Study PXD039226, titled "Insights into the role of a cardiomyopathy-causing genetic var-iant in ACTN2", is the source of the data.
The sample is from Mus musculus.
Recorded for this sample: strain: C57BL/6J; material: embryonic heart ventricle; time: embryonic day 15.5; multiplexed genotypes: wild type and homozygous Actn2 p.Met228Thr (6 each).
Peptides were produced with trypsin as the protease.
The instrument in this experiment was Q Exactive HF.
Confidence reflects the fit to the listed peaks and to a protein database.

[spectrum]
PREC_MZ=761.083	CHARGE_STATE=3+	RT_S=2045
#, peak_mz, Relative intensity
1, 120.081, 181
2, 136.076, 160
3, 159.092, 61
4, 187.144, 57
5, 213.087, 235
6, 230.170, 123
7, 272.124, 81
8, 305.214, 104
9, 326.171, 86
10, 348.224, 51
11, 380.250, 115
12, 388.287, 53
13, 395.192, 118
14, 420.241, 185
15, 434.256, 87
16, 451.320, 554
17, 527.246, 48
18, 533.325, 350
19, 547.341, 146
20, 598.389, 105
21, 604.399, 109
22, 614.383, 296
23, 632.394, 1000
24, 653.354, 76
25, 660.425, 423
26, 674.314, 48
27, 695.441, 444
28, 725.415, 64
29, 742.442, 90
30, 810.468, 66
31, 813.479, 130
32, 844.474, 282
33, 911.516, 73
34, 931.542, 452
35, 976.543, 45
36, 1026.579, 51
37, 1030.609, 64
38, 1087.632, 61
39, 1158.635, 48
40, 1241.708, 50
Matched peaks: 120.081 immonium F, 136.076 immonium Y, 213.087 internal PD, 305.214 tag ion, 326.171 internal PDL, 420.241 b1, 451.320 y1, 527.246 internal PDLSN, 533.325 b2, 604.399 a3, 614.383 y2, 632.394 b3, 674.314 internal PDLSNF, 725.415 y3-17, 742.442 y3, 813.479 y4, 844.474 b5, 976.543 y5, 1026.579 b7-18, 1158.635 b8
Sequences that fit:
#1 (+304.21)-DLVPDLSNFYAQYK(+304.21) (prob. 0.99)
Modifications: a TMTpro tag on the N-terminus and a TMTpro tag on K14 | Chemical formula: C94[13C]14H163N19[15N]4O30 | Share of listed intensity explained: 60% | Backbone bonds with an ion: 10 of 13 | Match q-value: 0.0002 | Protein match: Succinate dehydrogenase [ubiquinone] iron-sulfur subunit, mitochondrial (Sdhb, Q9CQA3) | Location: 140-153 | Taxon: Mus musculus | Neutral mass: 2280.227 Da
Further peaks fit a co-eluting peptide: (+304.21)-EILVGDVGATITDPFK(+304.21) (3+, m/z 761.77): 547.341 b2, 598.389 y2, 660.425 b3, 695.441 y3, 810.468 y4, 911.516 y5, 931.542 b6, 1030.609 b7, 1087.632 b8